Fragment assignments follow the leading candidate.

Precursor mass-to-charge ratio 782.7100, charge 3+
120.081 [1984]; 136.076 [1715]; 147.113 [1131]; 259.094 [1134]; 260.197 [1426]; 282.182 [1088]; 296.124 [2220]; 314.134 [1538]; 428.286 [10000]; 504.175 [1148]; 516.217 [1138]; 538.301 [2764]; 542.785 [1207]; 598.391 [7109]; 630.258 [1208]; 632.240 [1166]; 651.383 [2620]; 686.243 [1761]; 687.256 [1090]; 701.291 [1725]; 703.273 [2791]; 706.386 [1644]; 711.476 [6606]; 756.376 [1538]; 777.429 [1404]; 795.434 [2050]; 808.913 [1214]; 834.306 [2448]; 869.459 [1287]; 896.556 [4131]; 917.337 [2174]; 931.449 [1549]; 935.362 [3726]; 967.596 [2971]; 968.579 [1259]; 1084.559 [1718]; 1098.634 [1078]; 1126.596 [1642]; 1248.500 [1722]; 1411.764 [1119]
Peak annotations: 147.113: y1+; 260.197: y2+; 282.182: internal LPA; 296.124: internal PSE-H2O; 314.134: internal PSE; 428.286: y4+; 504.175: b4+; 516.217: internal PSEMA; 598.391: y6+; 630.258: internal PSEMAN; 632.240: b5+; 686.243: b6-NH3+; 703.273: b6+; 706.386: y14++; 711.476: y7+; 834.306: b7+; 896.556: y9+; 935.362: b8+; 967.596: y10+; 1098.634: y11+; 1248.500: b11+; 1411.764: y14+
Assignment: QDMEQAMTPSEMANALGLPALK - high
Calculated monoisotopic mass: 2345.1065 Da
Error: +0.7 ppm
Intensity explained: 66%
Backbone bonds with an ion: 13 of 21
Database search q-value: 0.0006
Source protein: ADP-ribosylation factor-like protein 1 (Arl1, P61212)
Organism: Rattus norvegicus

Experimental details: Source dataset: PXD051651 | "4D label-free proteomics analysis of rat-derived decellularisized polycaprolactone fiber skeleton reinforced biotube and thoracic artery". The sample was sourced from Rattus norvegicus. Decellularized scaffolds trypsin-digested; peptides separated on EASY-nLC 1000 nano-UHPLC, NSI ionization, analysed label-free (4D) on Orbitrap Exploris 480. Sample conditions: material: decellularized polycaprolactone fiber reinforced biotube. Protease: trypsin. Method used for fragmentation: HCD.